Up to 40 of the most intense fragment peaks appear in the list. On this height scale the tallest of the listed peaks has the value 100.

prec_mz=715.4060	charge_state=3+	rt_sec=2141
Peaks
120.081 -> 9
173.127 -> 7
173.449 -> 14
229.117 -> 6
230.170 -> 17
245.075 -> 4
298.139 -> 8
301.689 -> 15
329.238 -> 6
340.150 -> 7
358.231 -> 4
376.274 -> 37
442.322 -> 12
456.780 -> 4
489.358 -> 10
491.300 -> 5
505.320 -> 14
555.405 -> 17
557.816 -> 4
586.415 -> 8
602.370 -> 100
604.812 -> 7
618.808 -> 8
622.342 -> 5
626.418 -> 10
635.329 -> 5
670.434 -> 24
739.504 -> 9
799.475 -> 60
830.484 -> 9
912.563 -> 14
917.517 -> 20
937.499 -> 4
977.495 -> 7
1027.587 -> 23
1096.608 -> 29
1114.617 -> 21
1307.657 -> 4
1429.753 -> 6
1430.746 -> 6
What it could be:
#1 [+229.1629]-VIIDELDSISDLPEK[+229.1629], probability 99%
Theoretical neutral mass: 2143.2030 Da
Precursor error: -3.2 ppm
Explained intensity: 77%
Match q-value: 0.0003
Fragment matches: int(ID) at 229.12, cleaved tag at 230.17, int(DE) at 245.08, y3²⁺ at 301.69, b1 at 329.24, y4²⁺ at 358.23, y1 at 376.27, b2 at 442.32, y2 at 505.32, b3 at 555.41, y3 at 602.37, b4 at 670.43, b5 at 799.48, y5 at 830.48, b6 at 912.56, y6 at 917.52, b7 at 1027.59, b8-H2O at 1096.61, b8 at 1114.62, b11 at 1429.75, b11 M+1 at 1430.75

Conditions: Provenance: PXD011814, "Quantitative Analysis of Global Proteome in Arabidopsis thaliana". Species of origin: Arabidopsis thaliana. Experimental condition: material: seedling. The proteins were cleaved with trypsin. The instrument in this experiment was Q Exactive; ions were fragmented by HCD.